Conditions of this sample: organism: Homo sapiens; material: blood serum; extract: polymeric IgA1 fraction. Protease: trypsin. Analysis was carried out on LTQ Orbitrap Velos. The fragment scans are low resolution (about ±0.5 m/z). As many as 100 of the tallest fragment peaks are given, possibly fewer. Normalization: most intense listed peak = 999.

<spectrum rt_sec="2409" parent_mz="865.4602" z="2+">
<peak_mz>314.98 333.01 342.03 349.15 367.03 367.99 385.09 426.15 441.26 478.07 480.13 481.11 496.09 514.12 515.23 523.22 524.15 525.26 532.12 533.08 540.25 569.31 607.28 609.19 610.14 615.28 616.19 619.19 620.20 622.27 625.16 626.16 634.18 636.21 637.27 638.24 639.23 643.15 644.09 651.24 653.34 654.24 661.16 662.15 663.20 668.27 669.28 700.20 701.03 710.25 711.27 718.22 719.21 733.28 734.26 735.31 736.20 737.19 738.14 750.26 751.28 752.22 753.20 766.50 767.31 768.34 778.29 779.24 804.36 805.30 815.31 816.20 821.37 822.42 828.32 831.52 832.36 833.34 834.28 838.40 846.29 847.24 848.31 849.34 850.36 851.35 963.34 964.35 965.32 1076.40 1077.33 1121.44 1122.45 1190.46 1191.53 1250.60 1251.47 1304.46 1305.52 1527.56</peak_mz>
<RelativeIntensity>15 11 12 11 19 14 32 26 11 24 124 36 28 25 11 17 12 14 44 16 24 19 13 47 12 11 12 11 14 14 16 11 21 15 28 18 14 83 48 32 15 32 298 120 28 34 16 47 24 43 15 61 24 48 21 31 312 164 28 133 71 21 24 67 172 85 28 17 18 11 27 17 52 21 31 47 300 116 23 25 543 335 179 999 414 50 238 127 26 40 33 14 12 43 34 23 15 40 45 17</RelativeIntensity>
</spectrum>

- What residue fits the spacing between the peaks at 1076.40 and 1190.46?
  The gap is 114.06, which matches asparagine (N), residue mass 114.04.

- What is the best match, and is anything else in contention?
  VVNLNNLVPGTEFEGK
Reliability: 0.99
Alternative assignments: none

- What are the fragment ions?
  b4 = 426.15, y4 = 480.13, y4 isotope = 481.11, b5 = 540.25, y5 = 609.19, y5 isotope = 610.14, b6-NH3 = 637.27, b6 = 654.24, y6 = 710.25, y6 isotope = 711.27, b7-NH3 or y7-NH3 = 750.26, b7 or y7 = 767.31, a8 = 838.40, y8-H2O = 846.29, y8-H2O isotope = 847.24, b8-NH3 = 849.34, b8-NH3 isotope = 850.36, y9 = 963.34, y9 isotope = 964.35, y10 = 1076.40, y10 isotope = 1077.33, y11 = 1190.46, y11 isotope = 1191.53, b12 = 1250.60, b12 isotope = 1251.47, y12 = 1304.46

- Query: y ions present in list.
  y4, y5, y6, y9, y10, y11 and y12.

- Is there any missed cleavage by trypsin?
  No, none.